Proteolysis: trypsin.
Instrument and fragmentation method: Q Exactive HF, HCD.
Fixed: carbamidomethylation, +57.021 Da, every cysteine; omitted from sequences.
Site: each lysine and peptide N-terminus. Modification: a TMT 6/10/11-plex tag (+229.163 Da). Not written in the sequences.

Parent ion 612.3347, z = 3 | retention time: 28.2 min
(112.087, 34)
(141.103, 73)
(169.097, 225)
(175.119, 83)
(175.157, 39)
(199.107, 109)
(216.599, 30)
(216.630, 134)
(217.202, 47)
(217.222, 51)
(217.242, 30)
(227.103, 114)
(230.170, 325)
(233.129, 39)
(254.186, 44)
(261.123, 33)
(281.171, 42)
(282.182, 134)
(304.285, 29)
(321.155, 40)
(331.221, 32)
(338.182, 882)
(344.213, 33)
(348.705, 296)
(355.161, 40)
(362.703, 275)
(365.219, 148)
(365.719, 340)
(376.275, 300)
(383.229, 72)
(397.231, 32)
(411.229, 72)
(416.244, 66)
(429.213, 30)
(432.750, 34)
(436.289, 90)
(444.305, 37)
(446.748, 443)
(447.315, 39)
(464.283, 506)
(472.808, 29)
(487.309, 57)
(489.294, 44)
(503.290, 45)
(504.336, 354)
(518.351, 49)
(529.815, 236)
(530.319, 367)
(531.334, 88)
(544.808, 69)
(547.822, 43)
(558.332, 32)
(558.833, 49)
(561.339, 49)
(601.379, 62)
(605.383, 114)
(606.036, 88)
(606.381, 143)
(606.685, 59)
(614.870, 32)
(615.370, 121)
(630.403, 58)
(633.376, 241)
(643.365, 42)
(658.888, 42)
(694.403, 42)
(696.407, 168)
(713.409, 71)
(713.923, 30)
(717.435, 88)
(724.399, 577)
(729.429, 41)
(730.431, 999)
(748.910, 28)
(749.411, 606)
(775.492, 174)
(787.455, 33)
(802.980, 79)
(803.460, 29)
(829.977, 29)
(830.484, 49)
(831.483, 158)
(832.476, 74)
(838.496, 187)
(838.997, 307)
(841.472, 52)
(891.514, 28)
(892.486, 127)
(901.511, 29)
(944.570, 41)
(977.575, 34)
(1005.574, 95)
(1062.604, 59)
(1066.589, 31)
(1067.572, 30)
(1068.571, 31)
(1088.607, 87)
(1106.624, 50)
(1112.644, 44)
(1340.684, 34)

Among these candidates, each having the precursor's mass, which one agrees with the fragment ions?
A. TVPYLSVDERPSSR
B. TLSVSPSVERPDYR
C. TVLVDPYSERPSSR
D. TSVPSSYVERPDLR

TLSVSPSVERPDYR, choice B. b and y ions that find a matching peak: 2 for A, 9 for B, 2 for C and 2 for D.

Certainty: 0.99
Fragment matches:
112.087	immonium R-NH3
175.119	y(1)+
230.170	whole tag
321.155	y(2)-NH3+
331.221	b(1)+
338.182	y(2)+
444.305	b(2)+
531.334	b(3)+
630.403	b(4)+
643.365	b(10)++
717.435	b(5)+
749.411	b(12)++
Probable second peptide in the scan: PHPYPALTPEQK [z=3] - y(1)+ 376.275, b(2)+ 464.283, y(2)+ 504.336, b(3)+ 561.339, y(3)+ 633.376, b(4)+ 724.399, y(4)+ 730.431, y(5)+ 831.483, b(6)+ 892.486, b(7)+ 1005.574, b(8)+ 1106.624